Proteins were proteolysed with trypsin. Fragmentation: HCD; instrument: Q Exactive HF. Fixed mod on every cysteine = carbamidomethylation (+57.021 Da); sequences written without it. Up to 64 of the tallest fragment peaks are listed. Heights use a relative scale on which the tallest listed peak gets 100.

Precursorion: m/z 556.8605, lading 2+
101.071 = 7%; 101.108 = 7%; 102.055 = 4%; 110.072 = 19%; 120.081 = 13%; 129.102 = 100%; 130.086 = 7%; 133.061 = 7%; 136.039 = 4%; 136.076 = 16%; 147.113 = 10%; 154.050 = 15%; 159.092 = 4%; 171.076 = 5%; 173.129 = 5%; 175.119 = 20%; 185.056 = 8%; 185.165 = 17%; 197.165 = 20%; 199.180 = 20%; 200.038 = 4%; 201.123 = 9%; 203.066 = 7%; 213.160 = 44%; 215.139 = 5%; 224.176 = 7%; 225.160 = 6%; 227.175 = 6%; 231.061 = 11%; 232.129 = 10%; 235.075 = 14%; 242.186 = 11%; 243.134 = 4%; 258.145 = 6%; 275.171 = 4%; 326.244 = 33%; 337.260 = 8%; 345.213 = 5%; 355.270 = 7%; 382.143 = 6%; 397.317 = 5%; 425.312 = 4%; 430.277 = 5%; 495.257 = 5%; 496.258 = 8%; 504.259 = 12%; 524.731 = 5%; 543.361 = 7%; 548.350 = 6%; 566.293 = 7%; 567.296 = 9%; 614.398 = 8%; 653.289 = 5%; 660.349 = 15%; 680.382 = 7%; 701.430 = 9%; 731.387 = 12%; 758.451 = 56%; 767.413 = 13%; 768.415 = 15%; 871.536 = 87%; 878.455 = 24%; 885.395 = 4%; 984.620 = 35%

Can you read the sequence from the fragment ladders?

The precursor at m/z 556.8605, charge 2+, has a neutral mass of 1111.706 Da.

The y ions, taken from the C-terminus, build up from water plus a proton (19.018):
y1 175.119: +156.101 = R
y? 430.277: +255.158 = a gap that fits R + V (order open)
y? 543.361: +113.084 = L/I
y? 614.398: +71.037 = A
y? 701.430: +87.032 = S
y? 758.451: +57.021 = G
y? 871.536: +113.085 = L/I
y? 984.620: +113.084 = L/I
From the final y ion to the full peptide (MH+): 128.09 = K

The b series goes from the N-terminus, and its starting value is a proton (1.007):
b2 242.186: +241.179 = a gap that fits K + L/I (order open)
b3 355.270: +113.084 = L/I

These steps get as far as KLLGSAL[255.158 Da]R, leaving the gaps open. Any L could be I.

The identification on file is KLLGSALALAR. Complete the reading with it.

255.158 = ALA (calculated 255.158)
Its calculated mass is 1111.708 Da, and the precursor gives 1111.706.

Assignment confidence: 0.99
Fragment ions: 101.108 = a1, 175.119 = y1, 224.176 = b2-H2O, 225.160 = b2-NH3, 242.186 = b2, 258.145 = internal LGS, 337.260 = b3-H2O, 355.270 = b3, 430.277 = y4, 543.361 = y5, 548.350 = precursor-NH3²⁺, 614.398 = y6, 701.430 = y7, 758.451 = y8, 871.536 = y9, 984.620 = y10